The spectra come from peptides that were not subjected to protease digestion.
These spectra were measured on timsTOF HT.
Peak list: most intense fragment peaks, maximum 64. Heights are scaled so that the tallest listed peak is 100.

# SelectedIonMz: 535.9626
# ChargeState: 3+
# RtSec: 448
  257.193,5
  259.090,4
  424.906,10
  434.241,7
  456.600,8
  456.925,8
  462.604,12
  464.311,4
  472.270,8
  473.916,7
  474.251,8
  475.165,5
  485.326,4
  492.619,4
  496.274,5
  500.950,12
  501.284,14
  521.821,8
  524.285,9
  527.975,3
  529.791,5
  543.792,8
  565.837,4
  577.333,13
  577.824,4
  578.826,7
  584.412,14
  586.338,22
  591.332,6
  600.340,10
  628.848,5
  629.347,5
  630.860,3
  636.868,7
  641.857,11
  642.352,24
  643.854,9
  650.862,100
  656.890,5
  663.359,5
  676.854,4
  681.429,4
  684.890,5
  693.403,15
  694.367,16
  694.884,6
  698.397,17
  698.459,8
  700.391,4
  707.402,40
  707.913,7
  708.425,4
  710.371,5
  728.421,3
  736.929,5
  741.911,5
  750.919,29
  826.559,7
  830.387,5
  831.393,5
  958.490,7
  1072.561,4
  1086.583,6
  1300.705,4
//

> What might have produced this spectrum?
TLKKLNKTDEEISS
Match confidence: high, 99%
Other contenders: none found

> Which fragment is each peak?
464.311 b8++, 475.165 int(TDEE), 521.821 b9++, 577.333 b10-H2O++, 577.824 b10-NH3++, 584.412 b5, 586.338 b10++, 641.857 b11-H2O++, 642.352 b11-NH3++, 650.862 b11++, 681.429 b6-NH3, 698.397 b12-H2O++, 698.459 b6, 707.402 b12++, 741.911 b13-H2O++, 750.919 b13++, 826.559 b7, 1300.705 b11

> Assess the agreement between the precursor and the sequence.
Calc. m/z 535.9613, error +2.4 ppm.

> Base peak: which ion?
The peak at m/z 650.862 belongs to b11++, i.e. the first 11 residues (TLKKLNKTDEE), charge 2+.